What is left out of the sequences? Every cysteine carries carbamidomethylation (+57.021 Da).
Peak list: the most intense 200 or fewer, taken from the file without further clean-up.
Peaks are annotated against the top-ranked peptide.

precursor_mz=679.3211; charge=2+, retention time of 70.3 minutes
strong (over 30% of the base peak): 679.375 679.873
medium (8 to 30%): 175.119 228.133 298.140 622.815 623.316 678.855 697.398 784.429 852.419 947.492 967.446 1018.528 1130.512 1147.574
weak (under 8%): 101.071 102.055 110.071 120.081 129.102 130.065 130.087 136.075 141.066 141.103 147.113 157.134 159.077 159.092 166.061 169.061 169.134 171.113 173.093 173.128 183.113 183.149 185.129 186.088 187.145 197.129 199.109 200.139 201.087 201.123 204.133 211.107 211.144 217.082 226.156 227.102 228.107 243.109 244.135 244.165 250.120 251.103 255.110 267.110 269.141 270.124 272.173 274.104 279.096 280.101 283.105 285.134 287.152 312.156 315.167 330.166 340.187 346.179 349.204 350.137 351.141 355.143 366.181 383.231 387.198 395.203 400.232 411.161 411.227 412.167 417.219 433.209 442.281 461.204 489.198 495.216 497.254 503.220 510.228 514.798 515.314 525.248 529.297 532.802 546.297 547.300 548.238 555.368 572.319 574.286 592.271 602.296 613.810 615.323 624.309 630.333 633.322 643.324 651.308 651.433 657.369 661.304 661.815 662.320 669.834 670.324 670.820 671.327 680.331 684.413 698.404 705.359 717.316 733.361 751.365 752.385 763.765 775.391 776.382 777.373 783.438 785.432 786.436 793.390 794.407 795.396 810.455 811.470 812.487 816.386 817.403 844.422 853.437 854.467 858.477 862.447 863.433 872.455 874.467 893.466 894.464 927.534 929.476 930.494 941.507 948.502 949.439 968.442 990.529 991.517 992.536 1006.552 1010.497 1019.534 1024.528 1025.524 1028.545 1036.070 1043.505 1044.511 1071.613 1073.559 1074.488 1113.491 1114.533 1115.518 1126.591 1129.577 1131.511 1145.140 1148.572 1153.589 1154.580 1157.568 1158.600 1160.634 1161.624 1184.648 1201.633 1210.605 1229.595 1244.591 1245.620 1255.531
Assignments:
- y1, 175.12
- y3, 395.20
- y4, 510.23
- y6, 751.37
- y7, 852.42
- y8, 967.45
- y9, 1130.51
- b2, 228.13
- y6-18, 733.36
- y8-18, 949.44
- y9-17, 1113.49
- b2-17, 211.11
- b4-17, 489.20
- b6-18, 717.32
- a2, 200.14
- immonium Q, 101.07
- immonium Y, 136.08
- y8 13C, 968.44
- y9 13C, 1131.51
Suggested sequence: LNYDTQLDGYR
Reliability: very high, 99%
Modifications: none
Elemental formula: C59H88N16O21
Theoretical neutral mass: 1356.6310 Da
Mass error: -2.5 ppm
Share of listed intensity explained: 13%
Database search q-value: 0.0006
Observed mass: 1356.628 Da
Residues whose order the peaks leave open: L1-N2, Q6-L7, G9-Y10
Likely also present: LPEAYSPSIQPR [z=2] - b2 211.14, y2 272.17, b3 340.19, y3 400.23, b5 574.29, y6 697.40, y7 784.43, y8 947.49, y9 1018.53, y10 1147.57

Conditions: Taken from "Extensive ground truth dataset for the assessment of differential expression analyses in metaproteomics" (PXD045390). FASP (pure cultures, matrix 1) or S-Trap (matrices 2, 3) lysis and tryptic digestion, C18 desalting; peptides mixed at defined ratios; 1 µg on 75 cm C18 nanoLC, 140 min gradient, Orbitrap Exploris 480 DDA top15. Protease: trypsin. Instrument used: Orbitrap Exploris 480. Fragmentation used: HCD.